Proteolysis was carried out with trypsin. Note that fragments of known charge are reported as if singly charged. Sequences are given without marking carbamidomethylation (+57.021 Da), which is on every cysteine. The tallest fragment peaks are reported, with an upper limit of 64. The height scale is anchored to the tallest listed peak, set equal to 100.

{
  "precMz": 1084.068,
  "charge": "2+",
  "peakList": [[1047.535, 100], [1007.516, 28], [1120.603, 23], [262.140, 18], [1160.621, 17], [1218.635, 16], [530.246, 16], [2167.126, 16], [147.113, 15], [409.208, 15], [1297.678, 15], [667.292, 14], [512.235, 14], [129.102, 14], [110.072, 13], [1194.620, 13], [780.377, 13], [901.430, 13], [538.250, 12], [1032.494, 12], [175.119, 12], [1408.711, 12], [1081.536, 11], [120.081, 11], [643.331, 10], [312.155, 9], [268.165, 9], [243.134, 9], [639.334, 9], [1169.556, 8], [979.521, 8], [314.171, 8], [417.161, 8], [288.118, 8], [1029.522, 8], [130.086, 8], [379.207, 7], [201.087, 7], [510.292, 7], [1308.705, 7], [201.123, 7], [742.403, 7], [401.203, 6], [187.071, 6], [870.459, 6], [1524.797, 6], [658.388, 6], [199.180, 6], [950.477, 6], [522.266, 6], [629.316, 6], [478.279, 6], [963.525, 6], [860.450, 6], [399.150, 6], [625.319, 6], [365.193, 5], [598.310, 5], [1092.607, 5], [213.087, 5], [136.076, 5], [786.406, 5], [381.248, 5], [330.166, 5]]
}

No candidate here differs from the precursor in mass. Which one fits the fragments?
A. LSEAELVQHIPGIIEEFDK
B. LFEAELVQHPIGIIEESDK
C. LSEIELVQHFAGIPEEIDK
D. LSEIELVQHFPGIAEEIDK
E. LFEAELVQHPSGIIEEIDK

Answer: A
In terms of matched b and y ions, the counts are 20 for A, 2 for B, 4 for C, 4 for D and 2 for E.

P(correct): 99%
Fragment assignments: 1047.535 y9; 1007.516 b9; 1120.603 b10; 262.140 y2; 1160.621 y10; 530.246 b5; 2167.126 precursor; 147.113 y1; 409.208 y3; 1297.678 y11; 667.292 y5; 512.235 b5-18; 129.102 y1-18; 110.072 imm. H; 780.377 y6; 538.250 y4; 1408.711 y12-17; 120.081 imm. F; 643.331 b6; 312.155 b3-18; 268.165 int. IPG; 243.134 int. EL; 639.334 int. PGIIEE; 979.521 a9; 314.171 int. AEL; 417.161 int. SEAE; 288.118 int. SEA; 1029.522 y9-18; 130.086 y1-17; 379.207 int. QHI; 201.087 int. EA; 510.292 int. PGIIE; 201.123 b2; 742.403 b7; 401.203 b4; 870.459 b8; 1524.797 y13; 950.477 y8; 478.279 int. LVQH; 625.319 b6-18; 365.193 int. VQH; 1092.607 a10; 381.248 int. IPGI; 330.166 b3